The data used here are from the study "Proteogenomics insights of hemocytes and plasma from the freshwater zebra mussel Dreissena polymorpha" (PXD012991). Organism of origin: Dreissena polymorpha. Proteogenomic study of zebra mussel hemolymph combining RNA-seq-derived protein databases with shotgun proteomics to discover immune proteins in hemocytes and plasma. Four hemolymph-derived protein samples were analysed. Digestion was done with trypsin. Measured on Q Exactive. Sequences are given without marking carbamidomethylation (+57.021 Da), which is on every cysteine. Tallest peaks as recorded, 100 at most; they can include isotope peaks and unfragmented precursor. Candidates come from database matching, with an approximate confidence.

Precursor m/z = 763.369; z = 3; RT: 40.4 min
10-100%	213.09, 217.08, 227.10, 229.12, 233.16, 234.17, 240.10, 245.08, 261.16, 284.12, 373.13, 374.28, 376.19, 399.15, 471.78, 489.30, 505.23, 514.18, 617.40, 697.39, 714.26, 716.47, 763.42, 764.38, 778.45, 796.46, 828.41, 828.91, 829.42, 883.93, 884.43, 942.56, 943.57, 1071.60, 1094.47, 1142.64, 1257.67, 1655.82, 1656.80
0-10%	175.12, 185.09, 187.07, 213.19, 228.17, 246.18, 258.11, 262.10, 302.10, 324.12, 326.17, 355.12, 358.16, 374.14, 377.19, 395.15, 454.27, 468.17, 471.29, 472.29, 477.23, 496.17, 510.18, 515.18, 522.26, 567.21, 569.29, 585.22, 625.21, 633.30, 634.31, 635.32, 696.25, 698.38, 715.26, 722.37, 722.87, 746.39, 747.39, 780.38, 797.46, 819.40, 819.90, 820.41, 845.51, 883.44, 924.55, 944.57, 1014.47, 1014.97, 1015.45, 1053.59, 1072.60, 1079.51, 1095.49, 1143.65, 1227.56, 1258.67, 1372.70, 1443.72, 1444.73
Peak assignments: 185.09 internal PD-CO, 187.07 internal DA, 213.09 internal PD, 217.08 internal DE-CO, 227.10 internal EP, 228.17 y2-H2O, 229.12 internal LD, 233.16 a2, 234.17 a2 13C, 240.10 internal EQ-H2O, 245.08 internal DE, 246.18 y2, 258.11 internal EQ, 261.16 b2, 284.12 internal PDA, 302.10 internal DAD, 326.17 internal PEV, 355.12 internal DEQ-H2O, 358.16 internal LDE, 373.13 internal DEQ, 374.14 internal DEQ 13C, 374.28 y3, 376.19 b3, 377.19 b3 13C, 399.15 internal PDAD, 454.27 internal PEVK, 471.29 y4-H2O, 471.78 y8^2, 477.23 a4, 489.30 y4, 505.23 b4, 514.18 internal PDADD, 515.18 internal PDADD 13C, 569.29 internal PEVKD, 585.22 internal PDADDA, 617.40 y5, 697.39 internal PEVKDK, 716.47 y6, 722.37 y13^2, 722.87 y13^2 13C, 819.40 y15-H2O^2, 819.90 y15-NH3^2, 820.41 y15-NH3^2 13C, 828.41 y15^2, 828.91 y15^2 13C, 829.42 y15^2 13C2, 845.51 y7, 883.44 y16-H2O^2, 883.93 y16-H2O^2 13C, 924.55 y8-H2O, 942.56 y8, 943.57 y8 13C, 944.57 y8 13C2, 1014.47 y18^2, 1014.97 y18^2 13C, 1053.59 y9-H2O, 1071.60 y9, 1072.60 y9 13C, 1142.64 y10, 1143.65 y10 13C, 1257.67 y11, 1258.67 y11 13C, 1372.70 y12, 1655.82 y15
Proposed peptide: FLDEQPDADDAEPEVKDKVK
P(correct): 99%
Modified residues: none; Theoretical neutral mass: 2287.0856 Da; Share of listed intensity explained: 75%; Cleavages seen: 16 of 19; Observed mass: 2287.085 Da; Order not fixed by the main ion series: F1-L2, P6-D7, V19-K20